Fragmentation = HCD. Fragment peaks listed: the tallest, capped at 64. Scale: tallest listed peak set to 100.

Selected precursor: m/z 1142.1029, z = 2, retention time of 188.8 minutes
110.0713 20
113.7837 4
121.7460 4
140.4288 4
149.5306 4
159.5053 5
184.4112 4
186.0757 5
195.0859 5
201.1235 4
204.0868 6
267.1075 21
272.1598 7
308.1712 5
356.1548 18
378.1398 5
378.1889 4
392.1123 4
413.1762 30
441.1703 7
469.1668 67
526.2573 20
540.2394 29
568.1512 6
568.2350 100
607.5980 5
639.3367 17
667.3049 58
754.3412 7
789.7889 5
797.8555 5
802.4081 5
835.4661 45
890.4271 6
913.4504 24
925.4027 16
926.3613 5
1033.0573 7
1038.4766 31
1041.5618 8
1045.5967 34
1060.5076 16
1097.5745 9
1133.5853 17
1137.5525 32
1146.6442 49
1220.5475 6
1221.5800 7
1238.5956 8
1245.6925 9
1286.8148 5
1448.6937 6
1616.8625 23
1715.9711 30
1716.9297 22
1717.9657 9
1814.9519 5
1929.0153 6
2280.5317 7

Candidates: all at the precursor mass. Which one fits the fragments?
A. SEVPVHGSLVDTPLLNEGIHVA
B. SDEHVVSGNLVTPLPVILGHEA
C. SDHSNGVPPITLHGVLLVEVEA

SDEHVVSGNLVTPLPVILGHEA, listed as B. Tally of matched b and y ions: 1 for A, 18 for B and 2 for C.

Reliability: 0.99
What each peak is: {"356.1548": "y3", "413.1762": "y4", "526.2573": "y5", "639.3367": "y6", "835.4661": "y8", "1045.5967": "y10", "1146.6442": "y11", "1715.9711": "y17", "469.1668": "b4", "568.2350": "b5", "667.3049": "b6", "754.3412": "b7", "925.4027": "b9", "1038.4766": "b10", "1137.5525": "b11", "1238.5956": "b12", "1033.0573": "b20++", "1097.5745": "b21++", "1221.5800": "b12-NH3", "441.1703": "a4", "540.2394": "a5", "1133.5853": "precursor-NH3++", "195.0859": "internal-GH", "201.1235": "internal-VT", "267.1075": "internal-EH", "308.1712": "internal-LGH", "110.0713": "imm(H)"}